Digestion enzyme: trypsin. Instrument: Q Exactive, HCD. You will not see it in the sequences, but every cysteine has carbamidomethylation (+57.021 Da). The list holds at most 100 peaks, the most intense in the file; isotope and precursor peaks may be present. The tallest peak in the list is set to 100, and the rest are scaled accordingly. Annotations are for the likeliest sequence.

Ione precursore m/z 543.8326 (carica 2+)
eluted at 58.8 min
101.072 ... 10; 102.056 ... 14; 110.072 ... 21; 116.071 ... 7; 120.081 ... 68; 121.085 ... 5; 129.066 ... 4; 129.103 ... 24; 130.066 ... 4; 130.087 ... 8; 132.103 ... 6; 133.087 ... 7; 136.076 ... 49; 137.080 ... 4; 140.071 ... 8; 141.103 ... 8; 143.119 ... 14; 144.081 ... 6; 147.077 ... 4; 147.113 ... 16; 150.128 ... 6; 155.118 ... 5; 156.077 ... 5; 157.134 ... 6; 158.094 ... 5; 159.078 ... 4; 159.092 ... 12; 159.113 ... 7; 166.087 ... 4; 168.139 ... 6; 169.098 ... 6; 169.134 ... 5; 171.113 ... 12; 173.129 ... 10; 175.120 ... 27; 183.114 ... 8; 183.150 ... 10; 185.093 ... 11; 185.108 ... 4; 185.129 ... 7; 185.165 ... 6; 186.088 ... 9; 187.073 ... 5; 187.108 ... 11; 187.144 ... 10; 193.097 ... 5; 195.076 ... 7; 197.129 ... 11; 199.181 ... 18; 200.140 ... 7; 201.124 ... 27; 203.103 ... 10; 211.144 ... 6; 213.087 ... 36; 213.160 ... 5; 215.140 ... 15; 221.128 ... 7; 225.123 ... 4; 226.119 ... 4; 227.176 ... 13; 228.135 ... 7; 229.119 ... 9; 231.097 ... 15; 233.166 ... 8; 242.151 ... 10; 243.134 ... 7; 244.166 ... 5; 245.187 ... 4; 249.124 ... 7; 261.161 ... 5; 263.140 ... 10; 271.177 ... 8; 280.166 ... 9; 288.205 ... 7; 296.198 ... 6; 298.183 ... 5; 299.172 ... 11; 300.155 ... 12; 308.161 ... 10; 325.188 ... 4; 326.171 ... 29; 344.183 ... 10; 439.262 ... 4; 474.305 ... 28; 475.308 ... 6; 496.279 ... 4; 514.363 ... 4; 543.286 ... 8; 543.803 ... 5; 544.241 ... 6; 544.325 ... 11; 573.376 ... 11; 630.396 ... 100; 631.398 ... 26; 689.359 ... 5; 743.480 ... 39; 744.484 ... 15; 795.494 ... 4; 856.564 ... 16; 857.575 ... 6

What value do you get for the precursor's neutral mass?
1085.651 Da, obtained as 2 × (m/z − 1.00728).

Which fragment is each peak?
102.056 -> a1 | 158.094 -> y1-NH3 | 175.120 -> y1 | 203.103 -> a2 | 213.087 -> b2-H2O | 231.097 -> b2 | 271.177 -> y2-NH3 | 288.205 -> y2 | 326.171 -> b3-H2O | 344.183 -> b3 | 474.305 -> y4 | 475.308 -> y4 isotope | 496.279 -> b5-H2O | 573.376 -> y5 | 630.396 -> y6 | 631.398 -> y6 isotope | 743.480 -> y7 | 744.484 -> y7 isotope | 856.564 -> y8 | 857.575 -> y8 isotope

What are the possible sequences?
#1 ETLLGVSVIR (confident)

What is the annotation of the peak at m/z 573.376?
The peak at m/z 573.376 comes from y5, that is, the last 5 residues (VSVIR), charge 1+.

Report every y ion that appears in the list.
y1, y2, y4, y5, y6, y7 and y8.

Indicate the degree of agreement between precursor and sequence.
That is an error of +5.7 ppm, since the calculated m/z is 543.8295.